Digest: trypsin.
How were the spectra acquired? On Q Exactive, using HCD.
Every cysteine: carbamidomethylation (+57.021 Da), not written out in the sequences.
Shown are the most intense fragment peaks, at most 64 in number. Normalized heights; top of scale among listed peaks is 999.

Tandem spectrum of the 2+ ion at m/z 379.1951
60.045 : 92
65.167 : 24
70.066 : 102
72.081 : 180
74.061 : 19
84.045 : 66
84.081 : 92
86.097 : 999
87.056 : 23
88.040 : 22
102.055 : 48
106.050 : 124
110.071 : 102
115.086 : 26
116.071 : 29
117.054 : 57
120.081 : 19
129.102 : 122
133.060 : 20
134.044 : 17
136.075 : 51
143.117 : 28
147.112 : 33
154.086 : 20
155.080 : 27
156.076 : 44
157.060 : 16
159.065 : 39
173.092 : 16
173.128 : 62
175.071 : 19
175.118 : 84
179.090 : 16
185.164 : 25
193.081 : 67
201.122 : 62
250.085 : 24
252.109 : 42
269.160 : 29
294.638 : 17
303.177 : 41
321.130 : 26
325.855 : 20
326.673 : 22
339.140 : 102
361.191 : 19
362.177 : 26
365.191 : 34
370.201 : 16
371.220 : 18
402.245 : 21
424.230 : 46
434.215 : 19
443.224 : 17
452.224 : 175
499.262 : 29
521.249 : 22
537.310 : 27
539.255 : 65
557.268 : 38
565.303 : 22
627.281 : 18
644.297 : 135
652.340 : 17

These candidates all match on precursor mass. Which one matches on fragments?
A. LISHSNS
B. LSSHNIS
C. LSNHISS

C

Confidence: almost certain, 99%
Peaks accounted for:
ion	m/z
immonium S	60.045
immonium L/I	86.097
immonium N	87.056
y1-H2O	88.040
y1	106.050
immonium H	110.071
a2	173.128
y2-H2O	175.071
y2	193.081
b2	201.122
int. NH	252.109
int. SNH-H2O	321.130
b6++	326.673
int. SNH	339.140
int. NHI	365.191
a4	424.230
b4-H2O	434.215
y4	443.224
b4	452.224
a5	537.310
y5-H2O	539.255
y5	557.268
b5	565.303
y6	644.297
b6	652.340